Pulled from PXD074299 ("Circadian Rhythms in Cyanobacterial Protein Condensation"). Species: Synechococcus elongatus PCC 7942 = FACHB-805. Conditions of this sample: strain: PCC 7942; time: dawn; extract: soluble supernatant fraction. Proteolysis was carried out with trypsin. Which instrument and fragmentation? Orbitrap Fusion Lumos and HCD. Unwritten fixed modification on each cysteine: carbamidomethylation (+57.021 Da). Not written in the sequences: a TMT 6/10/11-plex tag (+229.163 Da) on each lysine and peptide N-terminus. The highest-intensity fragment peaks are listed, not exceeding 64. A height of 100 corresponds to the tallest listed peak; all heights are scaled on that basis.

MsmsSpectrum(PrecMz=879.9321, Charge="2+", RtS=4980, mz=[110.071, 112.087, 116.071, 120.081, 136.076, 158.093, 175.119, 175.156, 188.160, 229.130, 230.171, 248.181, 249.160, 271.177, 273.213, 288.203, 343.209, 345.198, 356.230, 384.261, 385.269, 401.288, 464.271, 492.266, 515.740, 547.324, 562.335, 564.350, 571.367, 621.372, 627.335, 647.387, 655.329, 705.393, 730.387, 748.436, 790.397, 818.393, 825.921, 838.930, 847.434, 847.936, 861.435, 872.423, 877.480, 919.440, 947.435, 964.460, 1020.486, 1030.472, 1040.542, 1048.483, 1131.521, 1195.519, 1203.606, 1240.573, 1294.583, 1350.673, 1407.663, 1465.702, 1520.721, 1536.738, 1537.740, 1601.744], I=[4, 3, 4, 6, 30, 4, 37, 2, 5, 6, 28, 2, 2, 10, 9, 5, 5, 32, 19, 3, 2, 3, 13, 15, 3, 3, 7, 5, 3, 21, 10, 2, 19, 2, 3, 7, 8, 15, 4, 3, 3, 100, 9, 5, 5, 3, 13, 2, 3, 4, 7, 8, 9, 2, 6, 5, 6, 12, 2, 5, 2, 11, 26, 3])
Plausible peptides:
* DFYYETM[Oxidation]YILR, probability 99%
Elemental formula: C80[13C]4H120N15[15N]O23S
Monoisotopic mass: 1757.8537 Da
Mass error: -2.3 ppm
Intensity explained: 71%
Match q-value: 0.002
Protein: Small ribosomal subunit protein bS6 (rpsF, Q31SC5)
Residues: 3-13
Protein's organism: Synechococcus elongatus
Ions assigned: imm(R-NH3) = 112.087, imm(F) = 120.081, imm(Y) = 136.076, y1-NH3 = 158.093, y1 = 175.119, cleaved tag = 230.171, y2-NH3 = 271.177, y2 = 288.203, b1 = 345.198, y3-NH3 = 384.261, y3 = 401.288, a2 = 464.271, b2 = 492.266, y4-NH3 = 547.324, y4 = 564.350, a3 = 627.335, y5-CH4SO = 647.387, b3 = 655.329, y6-CH4SO = 748.436, a4 = 790.397, b4 = 818.393, p-CH4SO^2 = 847.936, y7-CH4SO = 877.480, a5 = 919.440, b5 = 947.435, a6 = 1020.486, b6-H2O = 1030.472, y8-CH4SO = 1040.542, b6 = 1048.483, b7-CH4SO = 1131.521, b7 = 1195.519, y9-CH4SO = 1203.606, b8-CH4SO = 1294.583, y10-CH4SO = 1350.673, b9-CH4SO = 1407.663